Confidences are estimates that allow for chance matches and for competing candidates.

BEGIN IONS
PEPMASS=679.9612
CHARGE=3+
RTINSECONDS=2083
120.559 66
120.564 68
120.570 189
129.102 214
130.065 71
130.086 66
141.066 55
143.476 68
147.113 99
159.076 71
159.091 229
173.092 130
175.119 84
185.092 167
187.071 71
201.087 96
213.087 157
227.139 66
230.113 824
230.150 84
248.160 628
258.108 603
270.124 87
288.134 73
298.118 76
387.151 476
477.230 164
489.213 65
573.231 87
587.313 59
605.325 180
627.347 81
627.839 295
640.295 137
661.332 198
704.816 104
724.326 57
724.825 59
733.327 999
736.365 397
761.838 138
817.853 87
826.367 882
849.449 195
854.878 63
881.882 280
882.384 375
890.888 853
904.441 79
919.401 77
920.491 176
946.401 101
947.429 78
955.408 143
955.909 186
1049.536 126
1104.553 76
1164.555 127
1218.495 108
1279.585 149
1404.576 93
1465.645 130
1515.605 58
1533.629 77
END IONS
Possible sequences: {"[+57.0215]-AEEWGEDDEAIMKNDTK": 0.75, "AE[+57.0215]EWGEDDEAIMKNDTK": 0.10, "anything else": 0.15}
The site of the modification is ambiguous.
Source protein: Condensin complex subunit dpy-26 (dpy-26, G5EGE9)
Protein positions: 505-521
Taxon: Caenorhabditis elegans
Measured neutral mass: 2036.862 Da
Identified fragments, assuming the first: [(733.327, "y13++"), (826.367, "y14++"), (890.888, "y15++"), (230.113, "a2"), (248.160, "y2"), (258.108, "b2"), (387.151, "b3"), (736.365, "y6"), (882.384, "y15-H2O++ 13C"), (881.882, "y15-H2O++"), (159.091, "imm. W"), (129.102, "y1-H2O"), (849.449, "y7"), (955.909, "y16++ 13C"), (605.325, "y5"), (920.491, "y8"), (477.230, "y4"), (1279.585, "y11"), (955.408, "y16++"), (640.295, "y11++"), (1465.645, "y13"), (173.092, "y3-H2O++"), (1164.555, "y10"), (1049.536, "y9"), (704.816, "y12++"), (147.113, "y1"), (201.087, "EA internal"), (573.231, "b4"), (817.853, "y14-NH3++"), (230.150, "y2-H2O"), (187.071, "GE internal"), (159.076, "GE-CO internal"), (130.086, "y1-NH3"), (489.213, "MKND internal"), (587.313, "y5-H2O"), (724.825, "y13-H2O++ 13C"), (724.326, "y13-H2O++")]

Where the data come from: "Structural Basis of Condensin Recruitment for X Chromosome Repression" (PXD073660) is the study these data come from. The sample derives from Caenorhabditis elegans. Sample details: treatment: BS3 cross-linking; dose: 0.5 mM BS3; extract: in-gel trypsin digest of cross-linked bands. Digestion of the proteins employed trypsin. Spectrometer: Orbitrap Ascend.